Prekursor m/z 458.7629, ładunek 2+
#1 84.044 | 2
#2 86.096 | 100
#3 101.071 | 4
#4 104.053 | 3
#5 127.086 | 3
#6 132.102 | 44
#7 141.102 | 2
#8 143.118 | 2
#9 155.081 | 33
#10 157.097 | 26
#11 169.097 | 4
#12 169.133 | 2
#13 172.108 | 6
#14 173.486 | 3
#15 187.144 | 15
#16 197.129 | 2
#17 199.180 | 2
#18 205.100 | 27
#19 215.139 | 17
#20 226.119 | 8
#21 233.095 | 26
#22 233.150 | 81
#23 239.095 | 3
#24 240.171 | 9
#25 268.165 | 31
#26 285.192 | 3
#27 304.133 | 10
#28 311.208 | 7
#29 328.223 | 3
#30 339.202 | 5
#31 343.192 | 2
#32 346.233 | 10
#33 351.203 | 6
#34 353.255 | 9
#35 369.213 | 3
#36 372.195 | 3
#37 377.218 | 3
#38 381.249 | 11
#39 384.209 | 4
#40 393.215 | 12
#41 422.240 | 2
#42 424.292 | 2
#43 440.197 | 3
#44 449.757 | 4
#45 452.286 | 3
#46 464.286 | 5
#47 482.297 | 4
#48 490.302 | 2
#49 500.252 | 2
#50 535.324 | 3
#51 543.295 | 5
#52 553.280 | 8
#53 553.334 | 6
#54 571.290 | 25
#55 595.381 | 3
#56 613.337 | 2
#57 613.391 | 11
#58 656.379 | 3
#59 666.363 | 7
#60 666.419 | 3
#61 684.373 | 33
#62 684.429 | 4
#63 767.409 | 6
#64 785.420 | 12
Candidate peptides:
1. TMAPGLITL: 99%
PTMs: none; Chemical formula: C41H73N9O12S; Mass error: +1.4 ppm; Share of listed intensity explained: 78%; Cleavages seen: 5 of 8; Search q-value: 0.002; Residues whose order the peaks leave open: T1-M2, P4-L6
Peak labels:
imm L/I 86.096
y2 233.150
y1 132.102
PG internal 155.081
b7 684.373
PGL internal 268.165
a2 205.100
b2 233.095
b6 571.290
y2-H2O 215.139
b8 785.420
y6 613.391
PGLI internal 381.249
b3 304.133
y3 346.233
APG internal 226.119
b6-H2O 553.280
b7-H2O 666.363
b8-H2O 767.409
a6 543.295
APGL internal 339.202
PGLIT internal 482.297
AP internal 169.097
precursor-H2O++ 449.757
y7 684.429
y7-H2O 666.419
y3-H2O 328.223
b5-H2O 440.197
imm M 104.053
y6-H2O 595.381
PG-CO internal 127.086
a7 656.379
AP-CO internal 141.102

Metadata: Organism of origin: Homo sapiens. Recorded for this sample: run type: fraction series; strain: SK-N-MC expressing HLA-A*02:01; material: cells; health: Ewing sarcoma; treatment: interferon gamma; dose: 100 IU/mL; time: 24 h; extract: HLA class I peptides (bb7.2 immunoprecipitation); fraction: 8. These are peptides measured without any protease digest. MS instrument: Orbitrap Fusion | fragmentation: HCD.